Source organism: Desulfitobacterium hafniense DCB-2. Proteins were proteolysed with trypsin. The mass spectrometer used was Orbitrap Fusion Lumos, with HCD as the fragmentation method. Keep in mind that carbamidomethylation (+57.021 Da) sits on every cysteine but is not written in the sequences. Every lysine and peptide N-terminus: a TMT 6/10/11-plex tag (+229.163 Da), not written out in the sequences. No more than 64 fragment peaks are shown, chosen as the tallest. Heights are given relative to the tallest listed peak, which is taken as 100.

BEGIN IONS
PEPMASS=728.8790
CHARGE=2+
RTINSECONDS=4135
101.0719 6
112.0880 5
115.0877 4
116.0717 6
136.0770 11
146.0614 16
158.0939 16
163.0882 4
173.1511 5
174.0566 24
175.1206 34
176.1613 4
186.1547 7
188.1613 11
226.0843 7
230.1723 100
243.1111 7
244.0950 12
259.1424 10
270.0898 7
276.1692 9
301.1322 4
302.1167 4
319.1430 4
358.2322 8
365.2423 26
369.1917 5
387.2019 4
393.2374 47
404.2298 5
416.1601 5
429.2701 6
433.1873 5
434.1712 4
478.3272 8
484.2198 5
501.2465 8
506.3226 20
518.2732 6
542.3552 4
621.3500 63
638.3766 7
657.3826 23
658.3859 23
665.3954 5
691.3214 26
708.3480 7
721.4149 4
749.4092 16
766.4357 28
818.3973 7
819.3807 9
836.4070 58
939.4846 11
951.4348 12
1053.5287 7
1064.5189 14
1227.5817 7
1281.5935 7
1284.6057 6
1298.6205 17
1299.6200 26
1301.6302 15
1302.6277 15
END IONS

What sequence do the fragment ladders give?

Precursor m/z 728.8790 at 2+ works out to 1455.743 Da neutral mass.

y ions read from the C-terminal end; the starting point is water plus a proton (19.018):
y1 175.1206: +156.1028 = R
y2 276.1692: +101.0486 = T
y3 404.2298: +128.0606 = Q
y4 518.2732: +114.0434 = N
y5 708.3480: +190.0748 = W(+3.99)
y6 836.4070: +128.0590 = Q
y7 951.4348: +115.0278 = D
y8 1064.5189: +113.0841 = L/I
Difference between MH+ and the last y ion: 392.23 = Y with the terminal +229.16

b ions read from the N-terminal end; the starting point is a proton (1.007):
b1 393.2374: +392.2301 = Y with the terminal +229.16
b2 506.3226: +113.0852 = L/I
b3 621.3500: +115.0274 = D
b4 749.4092: +128.0592 = Q
b5 939.4846: +190.0754 = W(+3.99)
b6 1053.5287: +114.0441 = N
Delta mass, final b ion to full peptide (MH+ minus water): 385.21 = an unassigned stretch

matched_peptide = YIDQW(kyn)NQTR; calculated_mass = 1455.731 Da. These steps cannot tell L from I.

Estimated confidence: 90%
Marked peaks:
101.0719  Imm-Q
112.0880  Imm-R-NH3
136.0770  Imm-Y
158.0939  y1-NH3
175.1206  y1
230.1723  tag ion
243.1111  internal NQ
244.0950  internal DQ
259.1424  y2-NH3
276.1692  y2
319.1430  internal QW(kyn)
365.2423  a1
387.2019  y3-NH3
393.2374  b1
404.2298  y3
433.1873  internal QW(kyn)N
434.1712  internal DQW(kyn)
478.3272  a2
501.2465  y4-NH3
506.3226  b2
518.2732  y4
621.3500  b3
691.3214  y5-NH3
708.3480  y5
721.4149  a4
749.4092  b4
818.3973  y6-H2O
819.3807  y6-NH3
836.4070  y6
939.4846  b5
951.4348  y7
1053.5287  b6
1064.5189  y8